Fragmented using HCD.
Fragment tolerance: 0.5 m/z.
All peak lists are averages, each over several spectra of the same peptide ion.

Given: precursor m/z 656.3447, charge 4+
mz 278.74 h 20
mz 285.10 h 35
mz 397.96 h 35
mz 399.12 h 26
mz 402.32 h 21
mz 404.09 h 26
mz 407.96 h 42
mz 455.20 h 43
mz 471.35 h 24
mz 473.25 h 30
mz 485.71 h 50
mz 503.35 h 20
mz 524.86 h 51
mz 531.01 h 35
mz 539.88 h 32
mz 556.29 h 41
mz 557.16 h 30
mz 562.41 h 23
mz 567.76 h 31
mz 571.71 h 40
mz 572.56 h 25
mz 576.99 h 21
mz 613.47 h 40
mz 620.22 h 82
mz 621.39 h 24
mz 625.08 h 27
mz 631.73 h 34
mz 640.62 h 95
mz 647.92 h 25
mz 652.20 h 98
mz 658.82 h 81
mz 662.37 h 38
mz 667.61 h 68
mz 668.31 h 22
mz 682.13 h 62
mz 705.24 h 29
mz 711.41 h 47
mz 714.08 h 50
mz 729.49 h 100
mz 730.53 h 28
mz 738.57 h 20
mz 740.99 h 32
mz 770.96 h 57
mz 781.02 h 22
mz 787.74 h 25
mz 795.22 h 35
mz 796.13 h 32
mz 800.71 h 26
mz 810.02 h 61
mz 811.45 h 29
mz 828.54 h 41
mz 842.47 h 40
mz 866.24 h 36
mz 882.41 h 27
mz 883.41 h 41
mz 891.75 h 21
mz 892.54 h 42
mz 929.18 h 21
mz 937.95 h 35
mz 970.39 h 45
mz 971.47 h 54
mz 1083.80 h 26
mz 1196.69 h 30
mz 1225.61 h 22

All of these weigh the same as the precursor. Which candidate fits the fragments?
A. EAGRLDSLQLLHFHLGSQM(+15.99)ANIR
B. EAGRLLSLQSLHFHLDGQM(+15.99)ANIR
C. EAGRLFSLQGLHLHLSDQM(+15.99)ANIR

EAGRLDSLQLLHFHLGSQM(+15.99)ANIR (A). Tally of matched b and y ions: 20 for A, 11 for B and 8 for C.

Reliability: 99%
Explained peaks:
b7 729.49
precursor-H2O++++ 652.20
y5 620.22
b12++ 667.61
y12++ 714.08
b9 970.39
y4-H2O 455.20
y8 892.54
b8 842.47
b15++ 866.24
b17++ 937.95
b13++ 740.99
y4 473.25
b11 1196.69
b7 M+1 730.53
b14-H2O++ 800.71
b10 1083.80
y5 M+1 621.39
y3 402.32
b17-H2O++ 929.18
y9++ 503.35